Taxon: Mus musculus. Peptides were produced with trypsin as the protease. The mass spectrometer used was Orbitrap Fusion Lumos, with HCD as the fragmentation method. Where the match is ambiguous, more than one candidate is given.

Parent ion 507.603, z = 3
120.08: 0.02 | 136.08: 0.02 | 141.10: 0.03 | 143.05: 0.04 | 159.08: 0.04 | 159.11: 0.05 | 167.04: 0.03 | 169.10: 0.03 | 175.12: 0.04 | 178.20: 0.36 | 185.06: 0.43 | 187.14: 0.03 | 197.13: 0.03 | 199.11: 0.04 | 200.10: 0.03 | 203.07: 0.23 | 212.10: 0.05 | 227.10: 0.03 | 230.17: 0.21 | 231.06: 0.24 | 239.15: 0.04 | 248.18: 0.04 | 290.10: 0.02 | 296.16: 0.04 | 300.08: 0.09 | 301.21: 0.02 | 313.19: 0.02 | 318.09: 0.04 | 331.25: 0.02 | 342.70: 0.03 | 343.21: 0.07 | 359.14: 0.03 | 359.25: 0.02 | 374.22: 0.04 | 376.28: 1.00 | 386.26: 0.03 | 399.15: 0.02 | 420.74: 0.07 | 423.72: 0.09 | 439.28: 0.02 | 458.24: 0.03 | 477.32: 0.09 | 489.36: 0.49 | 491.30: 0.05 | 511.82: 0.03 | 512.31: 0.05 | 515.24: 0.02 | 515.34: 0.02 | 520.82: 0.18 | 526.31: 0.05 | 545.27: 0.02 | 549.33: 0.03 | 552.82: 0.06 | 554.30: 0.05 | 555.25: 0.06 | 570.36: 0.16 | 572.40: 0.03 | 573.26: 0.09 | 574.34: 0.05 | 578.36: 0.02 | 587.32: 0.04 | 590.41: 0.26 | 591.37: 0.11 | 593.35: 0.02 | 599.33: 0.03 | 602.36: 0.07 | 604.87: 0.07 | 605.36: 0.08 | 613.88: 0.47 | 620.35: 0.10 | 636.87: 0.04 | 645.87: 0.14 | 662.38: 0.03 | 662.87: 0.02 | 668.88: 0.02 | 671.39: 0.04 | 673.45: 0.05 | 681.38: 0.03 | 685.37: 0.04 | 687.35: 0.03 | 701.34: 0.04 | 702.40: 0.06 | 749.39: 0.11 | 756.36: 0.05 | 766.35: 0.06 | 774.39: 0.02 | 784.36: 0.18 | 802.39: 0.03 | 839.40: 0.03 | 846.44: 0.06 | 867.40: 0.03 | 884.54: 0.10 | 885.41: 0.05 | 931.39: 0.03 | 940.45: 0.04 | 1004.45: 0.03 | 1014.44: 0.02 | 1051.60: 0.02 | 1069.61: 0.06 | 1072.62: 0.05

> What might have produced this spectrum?
DDSVRPNM[+15.9949]TLK[+229.1629] (0.99)

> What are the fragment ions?
y1 (376.28) | y2 (489.36) | y3 (590.41) | y7++ (552.82) | y8++ (602.36) | y9++ (645.87) | b2 (231.06) | b3 (318.09) | b5 (573.26) | b7 (784.36) | b8 (931.39) | y1-NH3 (359.25) | y3-H2O (572.40) | y4-CH4SO (673.45) | y6-CH4SO (884.54) | y7-CH4SO++ (520.82) | y8-CH4SO++ (570.36) | y8-H2O++ (593.35) | y9-CH4SO++ (613.88) | y9-H2O++ (636.87) | b3-H2O (300.08) | b4-H2O (399.15) | b5-H2O (555.25) | b7-H2O (766.35) | b8-CH4SO (867.40) | b9-H2O (1014.44) | a2 (203.07) | a3 (290.10) | a5 (545.27) | a7 (756.36) | int(PN) (212.10) | int(SVR) (343.21) | int(PNM[+15.9949]) (359.14) | int(DSVR) (458.24) | int(RPNM[+15.9949]) (515.24) | tag ion (230.17)

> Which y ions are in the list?
y1, y2, y3, y7, y8 and y9.

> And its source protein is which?
Intermembrane lipid transfer protein VPS13C (Vps13c, Q8BX70), residues 2091 to 2101.